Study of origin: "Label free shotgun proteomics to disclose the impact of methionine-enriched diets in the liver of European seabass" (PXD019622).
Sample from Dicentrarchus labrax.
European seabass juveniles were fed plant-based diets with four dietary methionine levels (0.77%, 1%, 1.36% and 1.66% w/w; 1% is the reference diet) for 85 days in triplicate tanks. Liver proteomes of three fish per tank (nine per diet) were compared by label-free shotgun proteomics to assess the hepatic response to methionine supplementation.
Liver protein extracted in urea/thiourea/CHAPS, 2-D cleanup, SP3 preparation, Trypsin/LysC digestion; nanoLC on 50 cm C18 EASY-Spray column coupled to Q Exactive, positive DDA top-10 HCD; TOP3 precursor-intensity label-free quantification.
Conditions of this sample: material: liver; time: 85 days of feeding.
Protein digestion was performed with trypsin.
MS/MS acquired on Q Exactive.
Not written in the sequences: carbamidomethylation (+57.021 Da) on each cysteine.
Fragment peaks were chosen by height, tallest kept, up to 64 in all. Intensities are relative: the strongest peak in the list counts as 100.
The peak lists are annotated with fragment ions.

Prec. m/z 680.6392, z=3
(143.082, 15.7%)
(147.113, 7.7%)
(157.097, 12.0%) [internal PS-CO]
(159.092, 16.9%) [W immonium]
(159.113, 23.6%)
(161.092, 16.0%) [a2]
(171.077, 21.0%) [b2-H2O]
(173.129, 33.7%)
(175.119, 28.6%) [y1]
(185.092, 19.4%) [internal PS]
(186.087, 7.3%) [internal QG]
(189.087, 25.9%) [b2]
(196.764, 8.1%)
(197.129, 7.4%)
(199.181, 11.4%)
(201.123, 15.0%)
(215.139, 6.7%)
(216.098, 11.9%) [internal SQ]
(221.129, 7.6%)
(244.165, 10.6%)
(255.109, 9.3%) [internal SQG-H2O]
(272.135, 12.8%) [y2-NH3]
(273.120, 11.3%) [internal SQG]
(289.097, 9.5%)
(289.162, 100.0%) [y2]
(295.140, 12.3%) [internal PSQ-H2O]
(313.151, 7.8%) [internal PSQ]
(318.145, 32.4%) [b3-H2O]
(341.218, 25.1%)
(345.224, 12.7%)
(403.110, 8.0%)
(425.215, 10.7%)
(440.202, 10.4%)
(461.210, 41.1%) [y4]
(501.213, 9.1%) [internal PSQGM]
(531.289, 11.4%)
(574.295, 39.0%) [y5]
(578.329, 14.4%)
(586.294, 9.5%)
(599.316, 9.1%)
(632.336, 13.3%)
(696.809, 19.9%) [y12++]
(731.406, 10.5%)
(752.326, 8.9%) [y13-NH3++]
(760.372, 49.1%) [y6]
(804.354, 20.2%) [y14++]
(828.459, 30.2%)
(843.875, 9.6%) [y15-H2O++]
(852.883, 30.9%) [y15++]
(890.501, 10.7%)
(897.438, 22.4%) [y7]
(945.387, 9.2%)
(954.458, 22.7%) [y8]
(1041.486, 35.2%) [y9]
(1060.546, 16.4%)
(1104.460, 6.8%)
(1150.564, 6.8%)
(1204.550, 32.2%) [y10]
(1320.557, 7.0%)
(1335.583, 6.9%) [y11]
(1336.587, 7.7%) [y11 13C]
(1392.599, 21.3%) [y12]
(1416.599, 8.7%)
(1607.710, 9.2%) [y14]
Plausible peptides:
  STFPSQGMYSGHWLGDNR	0.99
Formula: C89H126N26O28S
Precursor error: +0.1 ppm
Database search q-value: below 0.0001
Organism: Dicentrarchus labrax
Order taken from the database: S1-T2, S5-Q6, G15-D16